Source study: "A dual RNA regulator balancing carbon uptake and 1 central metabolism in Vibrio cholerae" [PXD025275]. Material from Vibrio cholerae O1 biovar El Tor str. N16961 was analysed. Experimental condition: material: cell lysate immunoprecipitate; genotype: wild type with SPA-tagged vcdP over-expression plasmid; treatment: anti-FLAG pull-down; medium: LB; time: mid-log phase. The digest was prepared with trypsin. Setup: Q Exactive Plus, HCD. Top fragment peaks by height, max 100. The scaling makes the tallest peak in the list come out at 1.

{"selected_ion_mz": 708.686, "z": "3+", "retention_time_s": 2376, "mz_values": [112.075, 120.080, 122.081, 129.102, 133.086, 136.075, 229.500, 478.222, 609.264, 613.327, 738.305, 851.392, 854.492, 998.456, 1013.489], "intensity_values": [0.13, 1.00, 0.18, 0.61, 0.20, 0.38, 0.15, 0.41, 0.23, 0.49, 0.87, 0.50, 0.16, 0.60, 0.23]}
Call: AATLAEQQEAIFIEMSSER [0.90]
Molecular formula: C90H146N24O33S
Calculated mass: 2123.0205 Da
Matched intensity: 63%
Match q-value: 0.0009
Protein match: Transporter, AcrB/D/F family (VC_1757, Q9KR85)
Protein's organism: Vibrio cholerae
Neutral mass: 2123.036 Da
Peak labels:
F immonium: 120.080
y4: 478.222
y5: 609.264
y6: 738.305
y7: 851.392
y8: 998.456
b10: 1013.489